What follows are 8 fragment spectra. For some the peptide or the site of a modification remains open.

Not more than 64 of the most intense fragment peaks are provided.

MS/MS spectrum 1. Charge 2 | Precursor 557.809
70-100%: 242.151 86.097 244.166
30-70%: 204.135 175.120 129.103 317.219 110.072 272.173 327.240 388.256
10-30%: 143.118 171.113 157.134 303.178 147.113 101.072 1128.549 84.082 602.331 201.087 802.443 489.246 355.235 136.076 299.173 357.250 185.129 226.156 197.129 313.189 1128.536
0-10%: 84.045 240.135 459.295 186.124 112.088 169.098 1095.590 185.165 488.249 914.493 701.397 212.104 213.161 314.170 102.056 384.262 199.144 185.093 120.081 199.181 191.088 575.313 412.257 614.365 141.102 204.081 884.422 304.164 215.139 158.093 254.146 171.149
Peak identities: immonium Q-NH3 = 84.05; immonium L/I = 86.10; immonium Q = 101.07; immonium R-NH3 = 112.09; a_2 = 157.13; y_1-NH3 = 158.09; y_1 = 175.12; b_2 = 185.13; y_2 = 303.18; b_3 = 313.19; y_4 = 489.25; y_5 = 602.33; y_6 = 701.40; y_7 = 802.44
Candidate: ALQTVLADQR [0.90]

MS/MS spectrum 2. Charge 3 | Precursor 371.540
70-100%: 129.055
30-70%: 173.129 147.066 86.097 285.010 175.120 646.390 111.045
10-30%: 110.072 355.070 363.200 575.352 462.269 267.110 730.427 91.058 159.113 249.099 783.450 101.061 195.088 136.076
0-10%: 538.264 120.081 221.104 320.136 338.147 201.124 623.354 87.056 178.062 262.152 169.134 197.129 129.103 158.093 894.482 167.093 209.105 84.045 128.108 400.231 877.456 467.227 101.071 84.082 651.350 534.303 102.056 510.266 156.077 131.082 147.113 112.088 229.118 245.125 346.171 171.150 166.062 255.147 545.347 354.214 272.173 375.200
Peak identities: immonium E-H2O = 84.05; immonium L/I = 86.10; immonium E = 102.06; immonium H = 110.07; immonium R-NH3 = 112.09; y_1-NH3 = 158.09; a_2 = 173.13; y_1 = 175.12; b_2 = 201.12; y_2-NH3 = 245.13; y_2 = 262.15; int(EHA-H2O) = 320.14; int(EHA) = 338.15; y_3-NH3 = 346.17; y_3 = 363.20; y_4 = 462.27; b_4 = 467.23; a_5 = 510.27; b_5 = 538.26; y_5 = 575.35; a_6 = 623.35; y_6 = 646.39; b_6 = 651.35; y_7 = 783.45; y_8-H2O = 894.48
Candidate: SIEHALVTSR [0.99]

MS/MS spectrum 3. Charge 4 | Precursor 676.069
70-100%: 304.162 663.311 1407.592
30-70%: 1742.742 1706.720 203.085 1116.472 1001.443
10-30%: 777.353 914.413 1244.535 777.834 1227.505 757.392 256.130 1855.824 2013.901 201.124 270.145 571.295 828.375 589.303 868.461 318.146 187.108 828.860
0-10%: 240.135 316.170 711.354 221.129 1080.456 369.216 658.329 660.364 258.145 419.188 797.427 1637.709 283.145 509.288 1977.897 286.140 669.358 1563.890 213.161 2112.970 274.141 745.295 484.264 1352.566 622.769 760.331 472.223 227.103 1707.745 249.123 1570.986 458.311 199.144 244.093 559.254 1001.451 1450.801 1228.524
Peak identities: int(SV) = 187.11; int(VV) = 199.14; int(LS) = 201.12; b_2 = 203.09; int(TF-CO) = 221.13; int(VSA-H2O) = 240.14; int(QD) = 244.09; int(TF) = 249.12; int(SSV-H2O) = 256.13; int(VSA) = 258.15; int(SSV) = 274.14; y_2 = 304.16; b_3 = 316.17; y_3 = 419.19; b_5-H2O = 472.22; b_6-H2O = 571.30; b_6 = 589.30; y_10++ = 622.77; y_5 = 663.31; b_8-H2O = 757.39; y_6-NH3 = 760.33; y_6 = 777.35; y_12++ = 777.83; y_7 = 914.41; y_8 = 1001.44; y_9 = 1116.47; y_10-NH3 = 1227.51; y_10 = 1244.54; y_11 = 1407.59; y_13-H2O = 1637.71; y_14 = 1742.74; y_15 = 1855.82; y_17 = 2013.90; y_18 = 2112.97
Candidate: AMLSSVVSALSTFYQDSHNPFDER [0.99]

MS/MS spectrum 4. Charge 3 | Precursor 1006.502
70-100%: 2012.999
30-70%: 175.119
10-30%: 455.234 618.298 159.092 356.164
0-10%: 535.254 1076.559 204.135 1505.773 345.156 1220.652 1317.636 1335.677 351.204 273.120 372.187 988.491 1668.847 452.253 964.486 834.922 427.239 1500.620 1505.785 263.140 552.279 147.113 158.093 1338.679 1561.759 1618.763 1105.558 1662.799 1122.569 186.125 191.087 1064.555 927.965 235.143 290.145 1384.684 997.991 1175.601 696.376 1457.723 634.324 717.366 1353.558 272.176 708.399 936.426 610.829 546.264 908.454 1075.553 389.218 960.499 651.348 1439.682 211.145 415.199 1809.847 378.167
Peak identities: none made
Candidate: unidentified

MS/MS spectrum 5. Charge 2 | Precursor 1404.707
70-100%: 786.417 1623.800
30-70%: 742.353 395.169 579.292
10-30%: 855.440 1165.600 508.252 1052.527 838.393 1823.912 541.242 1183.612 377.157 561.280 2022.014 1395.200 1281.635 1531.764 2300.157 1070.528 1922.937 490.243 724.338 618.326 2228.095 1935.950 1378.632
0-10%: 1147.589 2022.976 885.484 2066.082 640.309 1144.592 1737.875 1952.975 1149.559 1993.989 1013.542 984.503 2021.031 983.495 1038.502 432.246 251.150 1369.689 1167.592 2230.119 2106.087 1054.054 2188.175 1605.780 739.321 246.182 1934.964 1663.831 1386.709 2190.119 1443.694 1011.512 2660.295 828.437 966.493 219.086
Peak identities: y_2 = 246.18; int(HL) = 251.15; b_3-H2O = 377.16; b_3 = 395.17; y_4 = 432.25; b_4-H2O = 490.24; b_4 = 508.25; int(PAWAD) = 541.24; b_5-H2O = 561.28; b_5 = 579.29; y_5 = 618.33; int(PAWADV) = 640.31; b_6-H2O = 724.34; b_6 = 742.35; y_7 = 786.42; b_7 = 855.44; y_8 = 885.48; b_8 = 983.50; b_8 isotope = 984.50; y_9 = 1013.54; b_9-H2O = 1052.53; b_9 = 1070.53; y_10 = 1144.59; b_10-H2O = 1165.60; b_10 = 1183.61; y_11 = 1281.64; parent-NH3++ = 1395.20; y_15-H2O = 1605.78; y_15 = 1623.80; y_17 = 1823.91; b_24 = 2660.30
Candidate: EQHLAYIQSLPSASHMQVPAWADVK via the M+2 peak [0.99]

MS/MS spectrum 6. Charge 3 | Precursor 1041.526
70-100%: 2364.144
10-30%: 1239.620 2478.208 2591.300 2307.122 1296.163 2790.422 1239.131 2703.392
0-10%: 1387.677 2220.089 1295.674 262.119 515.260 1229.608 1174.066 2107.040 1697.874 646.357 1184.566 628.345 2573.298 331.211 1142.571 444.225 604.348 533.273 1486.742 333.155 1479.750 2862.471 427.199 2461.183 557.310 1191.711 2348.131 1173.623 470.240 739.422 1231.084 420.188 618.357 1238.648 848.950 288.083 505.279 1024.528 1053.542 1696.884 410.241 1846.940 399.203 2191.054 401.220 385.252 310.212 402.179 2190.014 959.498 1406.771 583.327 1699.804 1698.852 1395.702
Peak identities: b_3 = 262.12; b_4 = 333.16; b_5-H2O = 402.18; b_5 = 420.19; a_6 = 505.28; b_6-H2O = 515.26; b_6 = 533.27; b_7-H2O = 628.35; b_7 = 646.36; y_6 = 739.42; y_19++ = 1024.53; y_23-NH3++ = 1174.07; y_27++ = 1395.70; y_13 = 1406.77; y_21 = 2220.09; y_22 = 2307.12; y_23 = 2364.14; y_25-NH3 = 2573.30; y_26 = 2703.39; y_27 = 2790.42
Candidate: GGFASLLLGSN[Deamidated]GMAC[Carbamidomethyl]AAHSEGPVVVVPRPDR [0.50]

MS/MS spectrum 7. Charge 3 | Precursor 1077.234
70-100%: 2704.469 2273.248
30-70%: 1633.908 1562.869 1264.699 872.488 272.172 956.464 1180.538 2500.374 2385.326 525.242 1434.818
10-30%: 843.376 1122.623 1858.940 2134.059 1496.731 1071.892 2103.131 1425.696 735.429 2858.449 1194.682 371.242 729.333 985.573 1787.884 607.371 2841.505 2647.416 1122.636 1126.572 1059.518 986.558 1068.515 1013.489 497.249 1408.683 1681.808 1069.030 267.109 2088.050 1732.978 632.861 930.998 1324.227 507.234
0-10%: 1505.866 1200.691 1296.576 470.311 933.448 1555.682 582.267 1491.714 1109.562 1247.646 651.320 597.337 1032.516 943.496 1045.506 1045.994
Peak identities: y_2 = 272.17; y_3 = 371.24; y_4 = 470.31; a_6 = 497.25; b_6 = 525.24; b_7 = 582.27; y_10++ = 597.34; y_5 = 607.37; y_11++ = 632.86; b_8 = 729.33; y_6 = 735.43; b_9 = 843.38; y_7 = 872.49; b_10 = 956.46; y_8 = 985.57; b_11 = 1013.49; y_9 = 1122.62; b_12 = 1126.57; b_27++ = 1247.65; y_11 = 1264.70; y_26++ = 1324.23; b_15-NH3 = 1408.68; b_15 = 1425.70; y_13 = 1434.82; b_16 = 1496.73; y_14 = 1505.87; y_15 = 1562.87; y_16 = 1633.91; y_17 = 1732.98; y_21 = 2103.13; y_23 = 2273.25; y_25 = 2500.37; y_26 = 2647.42; y_27 = 2704.47; y_28 = 2841.51; b_30 = 2858.45
Candidate: TASGAHGFNIGLNQGAVAGAGIAAHLHQHVVPR via the M+1 peak [0.99]

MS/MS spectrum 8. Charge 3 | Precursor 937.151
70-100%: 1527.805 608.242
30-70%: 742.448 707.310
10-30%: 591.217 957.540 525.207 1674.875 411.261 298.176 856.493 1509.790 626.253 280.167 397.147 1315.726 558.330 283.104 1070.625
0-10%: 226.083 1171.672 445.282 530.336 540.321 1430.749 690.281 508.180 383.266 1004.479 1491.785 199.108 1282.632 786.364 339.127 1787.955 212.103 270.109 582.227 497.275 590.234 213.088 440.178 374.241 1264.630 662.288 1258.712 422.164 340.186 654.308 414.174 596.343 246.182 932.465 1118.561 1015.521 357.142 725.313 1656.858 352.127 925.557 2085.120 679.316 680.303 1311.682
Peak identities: int(PT) = 199.11; int(NP) = 212.10; int(PD) = 213.09; b_3 = 226.08; y_2 = 246.18; int(PDG) = 270.11; int(TVP-H2O) = 280.17; b_4 = 283.10; int(TVP) = 298.18; int(PDGS) = 357.14; y_3 = 374.24; b_5 = 397.15; int(PTVL) = 411.26; y_4 = 445.28; int(PSLAQ) = 497.28; b_6-NH3 = 508.18; b_6 = 525.21; int(PTVLF) = 558.33; int(PSLAQV) = 596.34; b_7-H2O = 608.24; b_7 = 626.25; b_8-H2O = 707.31; y_7 = 742.45; y_8 = 856.49; y_9 = 957.54; b_11-H2O = 1004.48; y_10 = 1070.63; b_12-NH3 = 1118.56; y_11 = 1171.67; y_12 = 1258.71; b_13-H2O = 1264.63; y_13 = 1315.73; y_14 = 1430.75; y_15-H2O = 1509.79; y_15 = 1527.81; y_16-H2O = 1656.86; y_16 = 1674.88; y_17 = 1787.96; y_20 = 2085.12
Candidate: AN[Ammonia-loss]GGNQTVPTVLFPDGSTLTNPSLAQVK [0.65]

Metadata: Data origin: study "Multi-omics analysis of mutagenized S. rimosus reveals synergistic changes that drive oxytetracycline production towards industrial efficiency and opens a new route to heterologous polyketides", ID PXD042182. Species sampled: Streptomyces rimosus subsp. rimosus. Proteins were proteolysed with trypsin. Recorded on Q Exactive HF. The software merged each recognised isotope cluster into one peak at charge 1.